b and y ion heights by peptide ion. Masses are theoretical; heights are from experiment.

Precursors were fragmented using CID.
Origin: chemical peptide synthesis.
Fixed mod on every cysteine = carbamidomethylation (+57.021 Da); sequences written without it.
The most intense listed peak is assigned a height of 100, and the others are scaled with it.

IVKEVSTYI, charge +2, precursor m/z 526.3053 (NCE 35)
213.160 25 b2
285.186 1 b5 2+
295.165 34 y2
341.255 4 b3
379.226 1 b7 2+
396.213 8 y3
420.229 1 y7 2+
460.758 68 b8 2+
469.763 8 y8 2+
470.297 4 b4
483.245 43 y4
569.366 60 b5
582.313 3 y5
656.398 10 b6
711.356 11 y6
757.445 30 b7
839.451 100 y7
920.509 41 b8
938.519 5 y8

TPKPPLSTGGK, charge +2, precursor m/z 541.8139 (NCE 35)
199.108 3 b2
204.134 1 y2
225.121 1 y5 2+
261.156 1 y3
261.158 1 b5 2+
327.203 12 b3
330.190 2 y7 2+
361.216 1 b7 2+
362.203 1 y4
378.716 17 y8 2+
424.255 2 b4
440.250 1 b9 2+
442.764 92 y9 2+
449.235 3 y5
468.761 1 b10 2+
491.290 6 y10 2+
521.308 6 b5
562.320 1 y6
634.392 2 b6
659.372 14 y7
721.424 2 b7
756.425 100 y8
822.472 5 b8
879.493 2 b9
884.520 8 y9
936.515 3 b10
981.573 1 y10

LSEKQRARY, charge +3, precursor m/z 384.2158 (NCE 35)
182.081 2 y1
201.123 3 b2
205.113 1 y3 2+
283.164 1 y4 2+
293.663 1 b5 2+
330.166 23 b3
338.182 1 y2
347.193 4 y5 2+
371.714 1 b6 2+
409.219 1 y3
411.241 13 y6 2+
458.261 3 b4
475.762 29 y7 2+
485.283 7 b8 2+
519.278 100 y8 2+
586.320 1 b5
821.474 1 y6
950.517 1 y7